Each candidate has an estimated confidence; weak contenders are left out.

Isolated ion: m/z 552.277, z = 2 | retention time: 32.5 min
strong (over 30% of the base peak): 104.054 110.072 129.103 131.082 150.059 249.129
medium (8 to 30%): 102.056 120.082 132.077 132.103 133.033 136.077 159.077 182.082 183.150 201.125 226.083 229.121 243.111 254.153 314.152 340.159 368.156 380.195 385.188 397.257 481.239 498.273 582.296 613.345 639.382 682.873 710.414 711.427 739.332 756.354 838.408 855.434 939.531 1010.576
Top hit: AGNAALEEVVM, 0.50; else AGNAAIEEVVM, 0.50
Matched peaks (best match): 102.06 imm E, 104.05 imm M, 150.06 y1, 201.13 int. EV-CO, 226.08 b3-NH3, 229.12 int. EV, 243.11 b3, 249.13 y2, 314.15 b4, 368.16 b5-NH3, 385.19 b5, 481.24 b6-NH3, 498.27 b6, 739.33 b8-NH3, 756.35 b8, 838.41 b9-NH3, 855.43 b9

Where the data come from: The sample is from Desulfofundulus sp. TPOSR. Experimental condition: strain: TPOSR (DSM 110707); genome: GCF_011393055.1; material: cells; time: mid-exponential phase. Enzyme: trypsin. The peptide ions were fragmented by HCD; the mass spectrometer was Orbitrap Exploris 480.